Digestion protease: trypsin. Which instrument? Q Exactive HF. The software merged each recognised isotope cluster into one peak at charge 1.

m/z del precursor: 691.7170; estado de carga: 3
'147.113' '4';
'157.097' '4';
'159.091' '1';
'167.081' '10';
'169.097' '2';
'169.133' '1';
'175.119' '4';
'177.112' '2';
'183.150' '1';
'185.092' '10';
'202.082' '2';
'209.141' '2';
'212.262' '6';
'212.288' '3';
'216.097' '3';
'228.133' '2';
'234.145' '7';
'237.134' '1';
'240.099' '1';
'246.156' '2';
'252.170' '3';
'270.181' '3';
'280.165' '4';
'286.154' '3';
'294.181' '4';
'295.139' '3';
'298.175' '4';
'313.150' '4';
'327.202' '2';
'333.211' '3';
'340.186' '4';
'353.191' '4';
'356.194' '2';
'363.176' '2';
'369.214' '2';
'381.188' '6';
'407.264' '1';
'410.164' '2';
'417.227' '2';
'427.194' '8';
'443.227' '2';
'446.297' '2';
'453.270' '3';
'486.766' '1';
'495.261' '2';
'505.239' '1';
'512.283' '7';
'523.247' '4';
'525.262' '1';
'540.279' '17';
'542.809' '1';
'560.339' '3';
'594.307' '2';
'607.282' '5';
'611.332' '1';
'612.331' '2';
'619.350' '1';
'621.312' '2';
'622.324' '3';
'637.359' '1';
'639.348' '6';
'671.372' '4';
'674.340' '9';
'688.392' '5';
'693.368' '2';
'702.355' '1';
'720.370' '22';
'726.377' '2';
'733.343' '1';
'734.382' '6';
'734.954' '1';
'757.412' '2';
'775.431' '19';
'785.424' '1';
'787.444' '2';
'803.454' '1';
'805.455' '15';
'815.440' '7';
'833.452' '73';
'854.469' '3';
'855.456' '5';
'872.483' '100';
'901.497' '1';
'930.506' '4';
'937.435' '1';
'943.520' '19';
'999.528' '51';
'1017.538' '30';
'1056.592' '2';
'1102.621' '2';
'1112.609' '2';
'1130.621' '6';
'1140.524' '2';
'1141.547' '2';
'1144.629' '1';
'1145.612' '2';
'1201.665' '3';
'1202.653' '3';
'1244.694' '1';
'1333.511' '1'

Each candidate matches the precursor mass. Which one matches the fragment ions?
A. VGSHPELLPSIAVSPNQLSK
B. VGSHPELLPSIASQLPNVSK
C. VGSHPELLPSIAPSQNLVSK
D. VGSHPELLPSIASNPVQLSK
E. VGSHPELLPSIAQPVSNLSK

The answer is VGSHPELLPSIAPSQNLVSK, option C. Matched b and y ions by option: 15 for A, 16 for B, 22 for C, 15 for D and 15 for E.

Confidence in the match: high, 99%
Peak annotations:
| m/z | ion |
|---|---|
| 147.113 | y1 |
| 157.097 | b2 |
| 167.081 | PS-H2O internal |
| 169.097 | AP internal |
| 185.092 | PS internal |
| 216.097 | SQ internal |
| 228.133 | NL internal |
| 234.145 | y2 |
| 280.165 | LPS-H2O internal |
| 295.139 | b6-H2O++ |
| 298.175 | LPS internal |
| 313.150 | PSQ internal |
| 327.202 | NLV internal |
| 333.211 | y3 |
| 340.186 | PEL internal |
| 353.191 | a4 |
| 356.194 | QNL internal |
| 363.176 | b4-H2O |
| 369.214 | PSIA internal |
| 381.188 | b4 |
| 417.227 | b8++ |
| 427.194 | PSQN internal |
| 443.227 | SQNL internal |
| 446.297 | y4 |
| 453.270 | PELL internal |
| 540.279 | PSQNL internal |
| 560.339 | y5 |
| 607.282 | b6 |
| 612.331 | y12-NH3++ |
| 637.359 | PELLPS internal |
| 639.348 | PSQNLV internal |
| 671.372 | y6-NH3 |
| 688.392 | y6 |
| 693.368 | b14++ |
| 702.355 | b7-H2O |
| 720.370 | b7 |
| 757.412 | b15++ |
| 775.431 | y7 |
| 805.455 | a8 |
| 815.440 | b8-H2O |
| 833.452 | b8 |
| 854.469 | y8-H2O |
| 855.456 | y8-NH3 |
| 872.483 | y8 |
| 930.506 | b9 |
| 943.520 | y9 |
| 999.528 | b10-H2O |
| 1017.538 | b10 |
| 1056.592 | y10 |
| 1102.621 | a11 |
| 1112.609 | b11-H2O |
| 1130.621 | b11 |
| 1201.665 | b12 |